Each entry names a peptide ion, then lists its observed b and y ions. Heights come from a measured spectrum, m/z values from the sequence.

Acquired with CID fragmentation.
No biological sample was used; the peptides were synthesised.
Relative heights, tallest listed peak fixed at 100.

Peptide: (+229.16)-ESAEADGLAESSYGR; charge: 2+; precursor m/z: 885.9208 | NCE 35
359.213 8 b1+
395.204 1 y3+
446.245 6 b2+
482.236 2 y4+
517.282 8 b3+
569.268 23 y5+
646.325 22 b4+
698.310 3 y6+
717.362 8 b5+
769.348 8 y7+
832.389 95 b6+
889.410 4 b7+
939.453 100 y9+
1002.494 12 b8+
1054.480 8 y10+
1073.531 9 b9+
1125.517 20 y11+
1202.574 18 b10+
1254.560 6 y12+
1289.606 3 b11+
1325.597 6 y13+
1376.638 2 b12+
1412.629 15 y14+
1596.723 3 b14+

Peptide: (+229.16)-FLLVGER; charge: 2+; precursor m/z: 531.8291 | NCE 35
175.119 46 y1+
230.629 41 y4++
287.171 3 y5++
304.162 2 y2+
343.713 23 y6++
361.183 10 y3+
377.239 43 b1+
460.251 17 y4+
490.323 51 b2+
573.336 28 y5+
603.407 100 b3+
686.420 53 y6+
702.475 88 b4+
759.497 36 b5+
888.539 85 b6+

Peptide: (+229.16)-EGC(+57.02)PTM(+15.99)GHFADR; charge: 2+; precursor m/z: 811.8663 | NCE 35
290.146 6 y2+
359.213 54 b1+
361.183 8 y3+
416.234 14 b2+
475.711 1 y8++
508.251 18 y4+
524.237 4 y9++
558.244 17 b8++
576.265 79 b3+
631.778 18 b9++
632.763 21 y11++
645.310 15 y5+
667.297 14 b10++
673.318 4 b4+
702.332 43 y6+
724.810 26 b11++
774.365 25 b5+
849.367 8 y7+
921.401 12 b6+
950.415 1 y8+
978.422 8 b7+
1047.468 61 y9+
1115.481 11 b8+
1207.498 6 y10+
1262.550 3 b9+
1264.520 43 y11+
1333.587 4 b10+
1448.614 100 b11+

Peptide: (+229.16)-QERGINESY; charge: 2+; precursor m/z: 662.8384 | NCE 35
269.113 6 y2+
350.701 3 b4++
358.229 10 b1+
398.156 1 y3+
407.243 5 b5++
464.264 19 b6++
484.228 1 y8++
487.271 21 b2+
512.199 2 y4+
528.785 100 b7++
572.301 36 b8++
625.283 1 y5+
643.372 8 b3+
682.304 1 y6+
700.394 2 b4+
813.478 6 b5+
838.405 19 y7+
927.521 5 b6+
967.448 9 y8+
1056.564 5 b7+
1143.596 2 b8+

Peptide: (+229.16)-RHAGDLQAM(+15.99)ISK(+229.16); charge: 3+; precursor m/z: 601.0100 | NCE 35
376.276 10 y1+
383.712 100 b5++
440.254 5 b6++
463.308 33 y2+
504.283 24 b7++
539.801 19 b8++
576.392 29 y3+
613.319 29 b9++
669.861 24 b10++
708.379 5 y11++
723.427 10 y4+
766.416 5 b5+
794.464 10 y5+
1035.607 19 y7+

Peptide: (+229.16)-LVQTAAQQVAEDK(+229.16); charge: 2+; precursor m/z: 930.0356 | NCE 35
343.254 35 b1+
376.276 100 y1+
442.323 44 b2+
459.758 3 y6++
491.303 33 y2+
570.381 49 b3+
620.345 24 y3+
671.429 41 b4+
691.382 66 y4+
742.466 54 b5+
790.451 36 y5+
813.503 53 b6+
918.509 13 y6+
941.562 29 b7+
1046.568 29 y7+
1069.620 40 b8+
1117.605 52 y8+
1168.689 42 b9+
1188.642 40 y9+
1239.726 21 b10+
1289.690 41 y10+
1368.768 23 b11+
1417.748 35 y11+
1483.795 79 b12+
1516.817 31 y12+

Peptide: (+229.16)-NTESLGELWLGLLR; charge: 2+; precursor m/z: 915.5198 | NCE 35
288.203 2 y2+
344.213 19 b1+
401.287 8 y3+
445.261 15 b2+
458.309 17 y4+
528.814 3 y9++
571.393 23 y5+
574.303 60 b3+
585.356 3 y10++
661.335 52 b4+
693.393 2 y12++
757.472 36 y6+
774.419 36 b5+
831.441 22 b6+
870.556 86 y7+
960.484 89 b7+
999.599 17 y8+
1056.620 82 y9+
1073.568 90 b8+
1169.704 30 y10+
1256.736 100 y11+
1259.647 31 b9+
1372.731 31 b10+
1385.779 32 y12+
1429.752 26 b11+
1486.826 44 y13+
1542.837 20 b12+
1655.921 27 b13+

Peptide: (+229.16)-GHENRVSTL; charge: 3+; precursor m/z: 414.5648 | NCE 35
132.102 7 y1+
212.629 9 b2++
233.150 7 y2+
277.150 7 b3++
287.192 2 b1+
320.182 2 y3+
334.172 6 b4++
424.251 16 b2+
461.756 11 b6++
505.272 30 b7++
553.293 8 b3+
555.796 100 b8++
575.351 3 y5+
689.394 7 y6+
818.437 4 y7+